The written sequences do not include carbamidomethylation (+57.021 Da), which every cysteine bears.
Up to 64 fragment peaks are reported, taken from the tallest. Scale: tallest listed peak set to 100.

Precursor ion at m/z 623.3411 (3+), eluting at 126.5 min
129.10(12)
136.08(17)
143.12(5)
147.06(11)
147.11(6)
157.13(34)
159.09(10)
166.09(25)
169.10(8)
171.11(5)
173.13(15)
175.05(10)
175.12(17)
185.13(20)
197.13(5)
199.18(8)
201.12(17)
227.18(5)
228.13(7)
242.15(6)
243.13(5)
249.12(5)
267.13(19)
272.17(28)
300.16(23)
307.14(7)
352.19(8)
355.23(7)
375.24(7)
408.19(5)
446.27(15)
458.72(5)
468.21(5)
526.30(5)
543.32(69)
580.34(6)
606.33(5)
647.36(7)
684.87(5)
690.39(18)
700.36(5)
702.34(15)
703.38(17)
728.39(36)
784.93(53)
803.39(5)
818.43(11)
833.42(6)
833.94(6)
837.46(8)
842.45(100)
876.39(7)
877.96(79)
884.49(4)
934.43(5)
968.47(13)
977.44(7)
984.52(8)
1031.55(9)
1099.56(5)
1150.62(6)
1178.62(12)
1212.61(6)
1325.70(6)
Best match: IADLSIRDFFFPAVTR (0.99)
Chemical formula: C88H134N22O23
Calculated mass: 1866.9992 Da
Precursor error: +1.2 ppm
Explained intensity: 67%
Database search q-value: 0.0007
Precursor neutral mass: 1867.001 Da
Peptide ends: one end was not made by the enzyme
Stretches of unproven order: I6-R7, V14-T15
Matched peaks: 143.12: AV-CO internal, 157.13: a2, 169.10: PA internal, 171.11: AV internal, 173.13: LS-CO internal, 175.12: y1, 185.13: b2, 201.12: LS internal, 272.17: y5++, 300.16: b3, 375.24: y3, 446.27: y4, 526.30: y5-NH3, 543.32: y5, 684.87: y11++, 690.39: y6, 728.39: y12++, 784.93: y13++, 833.94: y14-NH3++, 837.46: y7, 842.45: y14++, 877.96: y15++, 884.49: b8, 984.52: y8, 1031.55: b9, 1099.56: y9, 1150.62: a10, 1178.62: b10, 1325.70: b11

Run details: Source species: Nematostella vectensis. Protein digestion was performed with trypsin. Fragmentation: HCD; instrument: Q Exactive.